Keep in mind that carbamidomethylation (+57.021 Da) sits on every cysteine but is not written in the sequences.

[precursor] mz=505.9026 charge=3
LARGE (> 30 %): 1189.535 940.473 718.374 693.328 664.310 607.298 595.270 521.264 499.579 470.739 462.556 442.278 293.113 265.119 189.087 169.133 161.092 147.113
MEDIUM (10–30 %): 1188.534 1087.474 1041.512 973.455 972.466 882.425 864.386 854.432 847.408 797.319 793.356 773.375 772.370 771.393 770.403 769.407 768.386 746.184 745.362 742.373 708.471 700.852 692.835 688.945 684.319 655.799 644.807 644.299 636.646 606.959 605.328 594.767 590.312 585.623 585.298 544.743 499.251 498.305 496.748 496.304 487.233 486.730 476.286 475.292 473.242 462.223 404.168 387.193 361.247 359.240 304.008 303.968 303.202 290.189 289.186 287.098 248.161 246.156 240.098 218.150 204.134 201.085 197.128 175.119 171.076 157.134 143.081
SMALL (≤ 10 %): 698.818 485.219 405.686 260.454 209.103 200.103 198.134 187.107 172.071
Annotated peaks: 161.092 [a2] | 147.113 [y1] | 940.473 [y8] | 521.264 [y9++] | 664.310 [y12++] | 189.087 [b2] | 470.739 [y8++] | 361.247 [y3] | 742.373 [y6] | 655.799 [y12-NH3++] | 248.161 [y2] | 287.098 [NGD internal] | 462.223 [y8-NH3++] | 171.076 [b2-H2O] | 1041.512 [y9] | 698.818 [y13-H2O++]
Interpretation: TSNGDTPTHEDLTK
Probability: 0.99
Chemical formula: C61H98N18O27 | Calculated mass: 1514.6849 Da | Matched intensity: 21% | Bonds covered: 7 of 13 | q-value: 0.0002 | Protein: Protein 4.1 (EPB41, A0A3Q1LTG0) | Protein positions: 56-69 | Order taken from the database: T1-S2, N3-D5, P7-T8, H9-D11

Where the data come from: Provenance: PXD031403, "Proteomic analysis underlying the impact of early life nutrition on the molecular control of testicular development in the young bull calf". The sample under study is from Bos taurus. The sample: material: testes parenchyma. Peptides were generated by digestion with trypsin. How were the spectra acquired? On Q Exactive, using HCD.